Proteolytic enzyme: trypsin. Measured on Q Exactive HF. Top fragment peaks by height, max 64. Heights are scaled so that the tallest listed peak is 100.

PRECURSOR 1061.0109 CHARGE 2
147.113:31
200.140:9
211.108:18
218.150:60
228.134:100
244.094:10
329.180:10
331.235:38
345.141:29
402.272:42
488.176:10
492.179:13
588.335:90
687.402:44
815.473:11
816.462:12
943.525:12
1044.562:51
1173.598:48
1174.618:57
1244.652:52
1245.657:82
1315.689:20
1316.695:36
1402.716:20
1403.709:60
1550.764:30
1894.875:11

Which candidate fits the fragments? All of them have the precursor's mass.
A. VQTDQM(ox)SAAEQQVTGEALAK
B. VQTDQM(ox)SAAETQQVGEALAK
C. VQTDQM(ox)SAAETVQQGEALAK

Answer: B
b and y ions matched to peaks: 12 for A, 15 for B and 13 for C.

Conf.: 0.99
Fragment annotation: y1 147.113 | a2 200.140 | b2-NH3 211.108 | y2 218.150 | b2 228.134 | DQ internal 244.094 | b3 329.180 | y3 331.235 | QTD internal 345.141 | y4 402.272 | TDQM(ox) internal 492.179 | y6 588.335 | y7 687.402 | y8 815.473 | y9 943.525 | y10 1044.562 | y11 1173.598 | y12 1244.652 | y13 1315.689 | y14 1402.716